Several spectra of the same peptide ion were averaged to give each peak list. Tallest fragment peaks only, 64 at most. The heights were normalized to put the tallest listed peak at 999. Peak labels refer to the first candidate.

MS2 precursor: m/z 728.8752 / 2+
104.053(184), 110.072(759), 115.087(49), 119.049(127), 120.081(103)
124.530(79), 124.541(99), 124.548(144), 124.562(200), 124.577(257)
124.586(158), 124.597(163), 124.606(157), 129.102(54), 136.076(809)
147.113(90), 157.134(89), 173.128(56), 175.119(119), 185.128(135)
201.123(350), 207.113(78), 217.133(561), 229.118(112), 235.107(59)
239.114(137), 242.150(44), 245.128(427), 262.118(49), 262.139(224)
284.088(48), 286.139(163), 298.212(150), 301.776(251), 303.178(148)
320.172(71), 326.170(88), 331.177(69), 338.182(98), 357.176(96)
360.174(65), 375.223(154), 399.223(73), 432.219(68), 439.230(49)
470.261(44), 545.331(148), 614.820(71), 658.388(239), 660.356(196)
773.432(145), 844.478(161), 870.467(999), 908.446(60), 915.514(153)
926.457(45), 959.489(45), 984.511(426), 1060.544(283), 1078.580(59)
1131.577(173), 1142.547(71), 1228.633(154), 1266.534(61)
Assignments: 120.081 F immonium, 175.119 y1, 201.123 a2, 229.118 b2, 303.178 y2, 326.170 b3, 432.219 y3, 614.820 y10++, 658.388 y5, 870.467 y7, 984.511 y8, 1131.577 y9, 1228.633 y10
Possible sequences:
1. DLPFNPDLLEQR: 99%
Formula: C65H101N17O21
Share of listed intensity explained: 28%
Backbone bonds with an ion: 8 of 11
From protein: RNA polymerase-associated protein RapA (rapA, P60240)
Location: 582-593
Order not fixed by the main ion series: D1-L2, P6-D7

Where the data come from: Species sampled: Escherichia coli. Note that fragmentation was by HCD.